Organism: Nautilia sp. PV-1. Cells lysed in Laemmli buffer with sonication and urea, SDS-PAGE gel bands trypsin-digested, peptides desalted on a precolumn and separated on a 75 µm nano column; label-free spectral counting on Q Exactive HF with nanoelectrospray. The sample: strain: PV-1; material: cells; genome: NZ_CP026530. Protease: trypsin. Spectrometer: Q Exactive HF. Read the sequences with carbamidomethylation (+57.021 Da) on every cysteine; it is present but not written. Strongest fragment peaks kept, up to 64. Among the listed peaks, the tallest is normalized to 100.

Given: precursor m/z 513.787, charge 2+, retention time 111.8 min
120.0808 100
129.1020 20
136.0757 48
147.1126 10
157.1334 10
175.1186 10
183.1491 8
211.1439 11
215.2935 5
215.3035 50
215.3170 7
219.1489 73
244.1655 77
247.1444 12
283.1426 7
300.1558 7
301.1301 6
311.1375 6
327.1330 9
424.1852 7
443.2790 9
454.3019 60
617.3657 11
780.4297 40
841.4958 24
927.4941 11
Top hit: VFYYPLPK (confident)
Intensity explained: 80%
Cleavages seen: 6 of 7
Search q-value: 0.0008
Marked peaks: {"imm(F)": 120.0808, "y1-18": 129.1020, "imm(Y)": 136.0757, "y1": 147.1126, "int(PL-28)": 183.1491, "int(PL)": 211.1439, "a2": 219.1489, "y2": 244.1655, "b2": 247.1444, "int(FY-28)": 283.1426, "int(FY)": 311.1375, "int(YY)": 327.1330, "int(YYP)": 424.1852, "y4": 454.3019, "y5": 617.3657, "y6": 780.4297, "y7": 927.4941}